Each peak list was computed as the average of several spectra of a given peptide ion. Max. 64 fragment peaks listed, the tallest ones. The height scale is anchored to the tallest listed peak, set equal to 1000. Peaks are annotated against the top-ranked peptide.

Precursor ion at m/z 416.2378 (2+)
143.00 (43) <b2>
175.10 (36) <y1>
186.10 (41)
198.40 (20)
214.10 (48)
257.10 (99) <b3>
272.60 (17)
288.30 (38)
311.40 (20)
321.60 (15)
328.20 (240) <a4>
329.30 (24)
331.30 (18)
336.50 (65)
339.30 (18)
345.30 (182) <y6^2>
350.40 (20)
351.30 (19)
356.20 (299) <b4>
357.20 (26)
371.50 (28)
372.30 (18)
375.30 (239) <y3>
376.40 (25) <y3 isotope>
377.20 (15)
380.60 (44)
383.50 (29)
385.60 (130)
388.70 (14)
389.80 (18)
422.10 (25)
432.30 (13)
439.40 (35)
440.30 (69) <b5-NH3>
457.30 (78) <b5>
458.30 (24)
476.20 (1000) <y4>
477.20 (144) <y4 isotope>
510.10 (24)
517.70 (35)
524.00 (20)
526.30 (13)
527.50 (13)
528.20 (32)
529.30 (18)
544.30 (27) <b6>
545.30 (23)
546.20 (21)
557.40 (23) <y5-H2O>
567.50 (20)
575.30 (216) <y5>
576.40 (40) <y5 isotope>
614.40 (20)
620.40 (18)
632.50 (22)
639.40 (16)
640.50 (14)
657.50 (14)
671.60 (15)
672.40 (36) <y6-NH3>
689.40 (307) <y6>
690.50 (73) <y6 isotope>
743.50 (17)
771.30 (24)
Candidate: AANVTSIR
Match confidence: 99%
Mods: none | Chemical formula: C34H62N12O12 | Explained intensity: 73% | Backbone bonds with an ion: 6 of 7 | Protein match: Intermembrane phospholipid transport system binding protein MlaD (mlaD, P64604) | Position in protein: 28-35

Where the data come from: The sample derives from Escherichia coli. Fragmentation was done with CID. Low-resolution MS/MS; allow 0.5 m/z on fragment masses.